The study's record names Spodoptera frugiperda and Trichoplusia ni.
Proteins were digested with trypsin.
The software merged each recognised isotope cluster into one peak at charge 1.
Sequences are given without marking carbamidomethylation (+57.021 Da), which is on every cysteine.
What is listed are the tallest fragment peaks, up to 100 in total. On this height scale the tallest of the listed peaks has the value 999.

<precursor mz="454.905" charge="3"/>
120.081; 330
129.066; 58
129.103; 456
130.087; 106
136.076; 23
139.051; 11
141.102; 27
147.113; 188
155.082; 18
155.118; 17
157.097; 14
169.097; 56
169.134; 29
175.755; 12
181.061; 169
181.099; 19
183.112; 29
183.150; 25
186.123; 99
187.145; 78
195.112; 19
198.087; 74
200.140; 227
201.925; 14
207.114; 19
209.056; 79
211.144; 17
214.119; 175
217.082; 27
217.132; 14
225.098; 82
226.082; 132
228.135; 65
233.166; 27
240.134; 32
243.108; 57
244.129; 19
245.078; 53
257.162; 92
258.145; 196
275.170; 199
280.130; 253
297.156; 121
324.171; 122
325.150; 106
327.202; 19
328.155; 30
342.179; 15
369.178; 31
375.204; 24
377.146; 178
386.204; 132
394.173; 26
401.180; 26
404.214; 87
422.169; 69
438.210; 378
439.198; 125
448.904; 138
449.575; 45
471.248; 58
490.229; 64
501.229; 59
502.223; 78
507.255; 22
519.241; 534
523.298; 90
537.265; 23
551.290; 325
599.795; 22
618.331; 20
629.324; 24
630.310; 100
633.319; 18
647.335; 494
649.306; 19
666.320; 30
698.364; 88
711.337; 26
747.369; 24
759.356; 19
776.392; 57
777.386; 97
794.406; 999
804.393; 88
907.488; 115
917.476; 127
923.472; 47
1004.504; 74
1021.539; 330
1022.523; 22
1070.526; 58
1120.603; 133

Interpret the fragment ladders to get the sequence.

Precursor m/z 454.905, charge 3+, neutral mass 1361.693 Da.

y ions read from the C-terminal end; the starting point is water plus a proton (19.018):
y1 147.113: +128.095 = K
y2 275.170: +128.057 = Q
y3 404.214: +129.044 = E
y4 519.241: +115.027 = D
y5 647.335: +128.094 = K
y6 794.406: +147.071 = F
y7 907.488: +113.082 = L/I
y8 1021.539: +114.051 = N
y9 1120.603: +99.064 = V
Remaining mass between the last y ion and MH+: 242.10 = tentatively N + Q, order unknown

b ladder from the N-terminus, baseline proton = 1.007:
b2 243.108: +242.101 = tentatively N + Q, order unknown
b3 342.179: +99.071 = V

The steps fix [242.101]VNLFKDEQK, where a mass stands for residues that they leave open. I and L are not distinguished.

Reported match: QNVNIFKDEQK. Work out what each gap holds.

The gap of 242.101 is QN, calculated 242.102.
The peptide's calculated mass is 1361.694 Da.

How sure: high
Annotated peaks: [(120.081, "Imm-F"), (129.103, "y1-H2O"), (130.087, "y1-NH3"), (147.113, "y1"), (186.123, "internal NV-CO"), (200.140, "internal NI-CO"), (214.119, "internal NV"), (217.082, "internal DE-CO"), (225.098, "b2-H2O"), (226.082, "b2-NH3"), (228.135, "internal NI"), (243.108, "b2"), (244.129, "internal KD"), (245.078, "internal DE"), (257.162, "y2-H2O"), (258.145, "y2-NH3"), (275.170, "y2"), (324.171, "y5²⁺"), (325.150, "b3-NH3"), (327.202, "internal VNI"), (342.179, "b3"), (375.204, "internal NIF"), (386.204, "y3-H2O"), (404.214, "y3"), (438.210, "b4-H2O"), (439.198, "b4-NH3"), (448.904, "parent-H2O³⁺"), (471.248, "b8-H2O²⁺"), (501.229, "y4-H2O"), (502.223, "y4-NH3"), (519.241, "y4"), (551.290, "b5-H2O"), (599.795, "b10-H2O²⁺"), (629.324, "y5-H2O"), (630.310, "y5-NH3"), (647.335, "y5"), (698.364, "b6-H2O"), (776.392, "y6-H2O"), (777.386, "y6-NH3"), (794.406, "y6"), (907.488, "y7"), (1004.504, "y8-NH3"), (1021.539, "y8"), (1070.526, "b9-H2O"), (1120.603, "y9")]